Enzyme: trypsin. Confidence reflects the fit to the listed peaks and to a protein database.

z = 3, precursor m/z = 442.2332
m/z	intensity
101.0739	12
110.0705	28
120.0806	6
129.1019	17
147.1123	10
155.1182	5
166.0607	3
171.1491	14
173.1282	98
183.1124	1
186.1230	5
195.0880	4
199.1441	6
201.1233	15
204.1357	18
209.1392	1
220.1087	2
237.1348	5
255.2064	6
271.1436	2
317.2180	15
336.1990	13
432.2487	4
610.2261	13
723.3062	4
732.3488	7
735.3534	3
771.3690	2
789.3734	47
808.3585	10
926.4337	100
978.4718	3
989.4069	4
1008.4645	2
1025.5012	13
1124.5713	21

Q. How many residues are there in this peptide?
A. 13 amino acid residues.

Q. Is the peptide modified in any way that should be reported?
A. No reportable modification.

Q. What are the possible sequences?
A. TVVVHGGQDDLGK (confidence 0.99)

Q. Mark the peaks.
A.
ion	m/z
immonium H	110.0705
y1-H2O	129.1019
y1	147.1123
int VV-CO	171.1491
a2	173.1282
b2-H2O	183.1124
y2-H2O	186.1230
int HG	195.0880
int VV	199.1441
b2	201.1233
y2	204.1357
int VH-CO	209.1392
int VH	237.1348
y3	317.2180
y4	432.2487
y7	732.3488
y8-H2O	771.3690
y8	789.3734
y9	926.4337
b10	1008.4645
y10	1025.5012
y11	1124.5713

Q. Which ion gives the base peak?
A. It is y9 at m/z 926.4337: the last 9 residues (HGGQDDLGK), charge 1+.

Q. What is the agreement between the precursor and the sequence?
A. Theoretical m/z 442.2334; mass error -0.4 ppm.

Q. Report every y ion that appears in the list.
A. y1, y2, y3, y4, y7, y8, y9, y10 and y11.